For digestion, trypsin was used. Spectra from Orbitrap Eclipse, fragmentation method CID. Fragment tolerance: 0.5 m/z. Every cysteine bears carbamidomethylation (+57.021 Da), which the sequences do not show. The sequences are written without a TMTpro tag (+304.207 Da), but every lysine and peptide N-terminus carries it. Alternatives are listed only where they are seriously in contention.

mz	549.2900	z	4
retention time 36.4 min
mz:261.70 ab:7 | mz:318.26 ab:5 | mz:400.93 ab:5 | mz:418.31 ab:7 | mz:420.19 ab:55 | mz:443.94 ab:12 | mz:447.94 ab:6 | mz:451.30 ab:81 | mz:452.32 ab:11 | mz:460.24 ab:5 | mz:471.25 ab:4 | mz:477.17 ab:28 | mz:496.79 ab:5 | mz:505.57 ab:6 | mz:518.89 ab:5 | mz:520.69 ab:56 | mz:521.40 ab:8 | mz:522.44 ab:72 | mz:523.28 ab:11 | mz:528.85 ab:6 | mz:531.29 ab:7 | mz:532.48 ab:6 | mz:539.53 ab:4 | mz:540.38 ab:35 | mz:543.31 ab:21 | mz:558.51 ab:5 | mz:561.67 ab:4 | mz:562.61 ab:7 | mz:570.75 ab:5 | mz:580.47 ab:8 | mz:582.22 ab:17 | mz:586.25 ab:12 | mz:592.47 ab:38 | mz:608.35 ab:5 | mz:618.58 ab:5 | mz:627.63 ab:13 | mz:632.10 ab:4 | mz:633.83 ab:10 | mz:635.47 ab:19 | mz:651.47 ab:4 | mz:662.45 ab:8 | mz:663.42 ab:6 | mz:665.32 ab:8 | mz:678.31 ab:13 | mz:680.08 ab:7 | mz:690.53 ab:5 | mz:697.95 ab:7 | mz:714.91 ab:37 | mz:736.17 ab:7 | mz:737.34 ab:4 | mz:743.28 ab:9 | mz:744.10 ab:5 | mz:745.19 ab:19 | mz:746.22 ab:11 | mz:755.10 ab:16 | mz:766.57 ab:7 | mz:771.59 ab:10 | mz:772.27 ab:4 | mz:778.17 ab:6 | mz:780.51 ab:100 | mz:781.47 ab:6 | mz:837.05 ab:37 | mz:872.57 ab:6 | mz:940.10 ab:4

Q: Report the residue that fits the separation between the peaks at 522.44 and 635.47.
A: With a residue mass of 113.08, leucine or isoleucine (L/I) matches the gap of 113.03.

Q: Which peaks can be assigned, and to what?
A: 420.19 -> b1 | 443.94 -> b8³⁺ | 451.30 -> y1 | 452.32 -> y1 iso1 | 477.17 -> b9³⁺ | 520.69 -> b10³⁺ or b6-H2O²⁺ | 522.44 -> y2 | 523.28 -> y2 iso1 | 531.29 -> b2-H2O | 582.22 -> b12³⁺ | 592.47 -> y12³⁺ | 633.83 -> y8²⁺ | 635.47 -> y3 | 665.32 -> b8²⁺ | 697.95 -> y9²⁺ | 714.91 -> b9²⁺ | 755.10 -> y10²⁺ | 766.57 -> y4 | 771.59 -> b10-H2O²⁺ | 780.51 -> b10²⁺ | 837.05 -> b11²⁺ | 872.57 -> b12²⁺

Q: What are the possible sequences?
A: DEHNEERDVMLAK
P(correct): 99%
Competing matches: none close

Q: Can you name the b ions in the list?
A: b1, b8, b9, b10, b11 and b12.